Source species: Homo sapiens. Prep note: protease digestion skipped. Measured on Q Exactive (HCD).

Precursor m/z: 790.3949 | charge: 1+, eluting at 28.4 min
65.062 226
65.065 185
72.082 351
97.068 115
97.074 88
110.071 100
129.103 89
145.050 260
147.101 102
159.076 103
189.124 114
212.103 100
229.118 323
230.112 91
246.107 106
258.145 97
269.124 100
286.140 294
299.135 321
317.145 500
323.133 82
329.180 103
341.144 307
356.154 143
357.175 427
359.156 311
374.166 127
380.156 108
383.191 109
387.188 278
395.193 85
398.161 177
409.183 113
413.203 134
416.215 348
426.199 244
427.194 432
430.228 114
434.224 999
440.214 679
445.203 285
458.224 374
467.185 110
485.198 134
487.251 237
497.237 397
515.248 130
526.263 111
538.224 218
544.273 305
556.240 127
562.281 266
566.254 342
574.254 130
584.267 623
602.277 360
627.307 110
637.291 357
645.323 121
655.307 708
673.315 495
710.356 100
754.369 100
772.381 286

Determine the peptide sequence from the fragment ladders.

The precursor ion at m/z 790.3949 carries charge 1+, so its neutral mass is 789.388 Da.

y series | from C-terminus | start H2O + H+ (19.018):
y2 189.124: +170.106 = possibly A + V, or G + L/I (order not shown)
y ion 434.224: +245.100 = possibly M + N (order not shown)
y ion 562.281: +128.057 = possibly Q, or A + G (order not shown)
From: last y ion; to: whole peptide (MH+); difference: 228.11 = possibly D + L/I, or E + V (order not shown)

b-ion ladder, read starting at the N-terminus, from a single proton (1.007):
b2 229.118: +228.111 = possibly D + L/I, or E + V, or M + P (order not shown)
b3 286.140: +57.022 = G
b4 357.175: +71.035 = A
b5 458.224: +101.049 = T
b6 515.248: +57.024 = G
b7 602.277: +87.029 = S
b8 673.315: +71.038 = A
The gap from the last b ion to the whole peptide (MH+, less water) is 99.07, which corresponds to V

Combined: <228.111>GATGSAV. These steps give only the mass of each gap.

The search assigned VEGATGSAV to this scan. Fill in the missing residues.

228.111 Da is VE, whose residues add up to 228.111.
Calculated mass 789.387 Da; observed 789.388 Da.

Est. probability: 99%
Ion assignments: immonium V 72.082; internal TG 159.076; y2+ 189.124; internal GAT-H2O 212.103; b2+ 229.118; internal GAT 230.112; internal TGS 246.107; a3+ 258.145; b3+ 286.140; internal ATGS 317.145; a4+ 329.180; b4+ 357.175; internal EGAT 359.156; y5-H2O+ 416.215; a5+ 430.228; y5+ 434.224; b5-H2O+ 440.214; b5+ 458.224; y6-H2O+ 487.251; b6-H2O+ 497.237; b6+ 515.248; y7-H2O+ 544.273; y7+ 562.281; b7-H2O+ 584.267; b7+ 602.277; a8+ 645.323; b8-H2O+ 655.307; b8+ 673.315; p-H2O+ 772.381